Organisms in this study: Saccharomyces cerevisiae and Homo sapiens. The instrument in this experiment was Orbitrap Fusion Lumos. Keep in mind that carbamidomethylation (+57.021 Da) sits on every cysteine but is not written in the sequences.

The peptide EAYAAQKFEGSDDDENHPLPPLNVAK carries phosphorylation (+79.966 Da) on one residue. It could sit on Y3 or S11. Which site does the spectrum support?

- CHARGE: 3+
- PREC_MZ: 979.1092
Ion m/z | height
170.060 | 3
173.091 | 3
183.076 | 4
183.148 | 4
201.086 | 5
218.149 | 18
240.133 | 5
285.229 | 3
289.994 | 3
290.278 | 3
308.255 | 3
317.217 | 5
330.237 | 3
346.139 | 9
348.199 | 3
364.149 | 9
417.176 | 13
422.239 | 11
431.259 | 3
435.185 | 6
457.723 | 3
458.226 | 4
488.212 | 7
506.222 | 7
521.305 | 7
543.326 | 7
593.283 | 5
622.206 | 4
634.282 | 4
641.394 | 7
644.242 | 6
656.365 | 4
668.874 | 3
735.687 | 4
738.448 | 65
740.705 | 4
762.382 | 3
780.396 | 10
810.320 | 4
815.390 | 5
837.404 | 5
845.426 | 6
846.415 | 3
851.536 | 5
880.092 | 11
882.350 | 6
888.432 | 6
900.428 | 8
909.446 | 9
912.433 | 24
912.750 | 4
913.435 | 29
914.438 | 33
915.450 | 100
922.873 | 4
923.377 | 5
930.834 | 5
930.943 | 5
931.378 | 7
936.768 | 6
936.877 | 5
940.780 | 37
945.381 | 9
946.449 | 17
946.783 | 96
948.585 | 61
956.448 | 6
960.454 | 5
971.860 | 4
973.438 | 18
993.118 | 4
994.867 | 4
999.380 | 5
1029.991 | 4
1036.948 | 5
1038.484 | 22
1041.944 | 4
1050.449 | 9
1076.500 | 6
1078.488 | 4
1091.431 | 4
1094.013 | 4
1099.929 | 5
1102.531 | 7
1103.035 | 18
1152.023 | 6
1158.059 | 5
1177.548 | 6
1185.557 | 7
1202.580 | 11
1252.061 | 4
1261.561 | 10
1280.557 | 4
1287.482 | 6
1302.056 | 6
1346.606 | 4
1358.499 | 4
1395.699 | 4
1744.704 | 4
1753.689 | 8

Judged by b3 at 364.149, b4 at 435.185 and b5 at 506.222, the fit is to S11 and not to Y3. Site assignment: S11 (EAYAAQKFEGS[Phospho]DDDENHPLPPLNVAK).

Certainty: 0.99
Ion assignments:
ion	m/z
a2	173.091
b2-18	183.076
b2	201.086
y2	218.149
y3	317.217
b3-18	346.139
HPL internal	348.199
b3	364.149
b4-18	417.176
PPLN internal	422.239
y4	431.259
b4	435.185
b5-18	488.212
b5	506.222
PPLNV internal	521.305
y10(2+)	543.326
b6	634.282
y6	641.394
y7	738.448
b7	762.382
y15(2+)	837.404
y8	851.536
y17-98(2+)	900.428
b8	909.446
b17-98(2+)	945.381
prec-98(3+)	946.449
y9	948.585
prec-17(3+)	973.438
b9	1038.484
b19-98(2+)	1050.449
b10-17	1078.488
y20-98(2+)	1102.531
y20-98(2+) iso1	1103.035